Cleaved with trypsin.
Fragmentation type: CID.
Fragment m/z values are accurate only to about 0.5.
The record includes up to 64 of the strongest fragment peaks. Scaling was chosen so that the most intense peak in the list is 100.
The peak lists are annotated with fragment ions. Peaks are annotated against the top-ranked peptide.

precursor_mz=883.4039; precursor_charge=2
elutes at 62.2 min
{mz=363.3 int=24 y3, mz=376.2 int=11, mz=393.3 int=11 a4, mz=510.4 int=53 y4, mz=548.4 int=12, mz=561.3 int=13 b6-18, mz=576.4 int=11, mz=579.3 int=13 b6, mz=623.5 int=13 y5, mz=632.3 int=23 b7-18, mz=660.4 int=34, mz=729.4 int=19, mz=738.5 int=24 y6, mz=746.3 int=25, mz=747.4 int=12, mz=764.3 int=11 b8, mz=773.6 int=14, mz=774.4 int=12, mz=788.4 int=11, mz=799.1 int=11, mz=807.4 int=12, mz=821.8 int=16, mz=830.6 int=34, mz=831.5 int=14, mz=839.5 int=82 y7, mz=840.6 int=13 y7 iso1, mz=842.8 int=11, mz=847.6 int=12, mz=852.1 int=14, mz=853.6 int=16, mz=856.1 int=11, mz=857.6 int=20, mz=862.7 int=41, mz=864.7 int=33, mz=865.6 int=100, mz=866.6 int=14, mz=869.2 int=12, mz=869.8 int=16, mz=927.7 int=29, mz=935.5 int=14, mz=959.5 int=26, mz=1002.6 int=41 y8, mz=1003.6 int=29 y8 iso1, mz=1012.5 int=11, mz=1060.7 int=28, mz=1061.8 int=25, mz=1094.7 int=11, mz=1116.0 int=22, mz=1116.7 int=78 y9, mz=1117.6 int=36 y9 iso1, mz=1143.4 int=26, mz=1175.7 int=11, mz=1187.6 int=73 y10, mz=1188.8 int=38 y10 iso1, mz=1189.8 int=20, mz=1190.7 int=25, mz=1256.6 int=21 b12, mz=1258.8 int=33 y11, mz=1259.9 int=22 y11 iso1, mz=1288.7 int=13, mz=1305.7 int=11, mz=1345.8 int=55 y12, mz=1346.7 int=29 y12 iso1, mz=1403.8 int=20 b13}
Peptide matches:
1) AEGYSAANYTDLFTSR [99%]
Modified residues: none
Elemental formula: C77H112N20O28
Theoretical neutral mass: 1764.7955 Da
Precursor error: -1.3 ppm
Matched intensity: 48%
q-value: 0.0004
Protein: Iron(III) transport system permease protein (SAMN02745229_03481, A0A1M6D9Z7)
Residues: 60-75
Species: Butyrivibrio fibrisolvens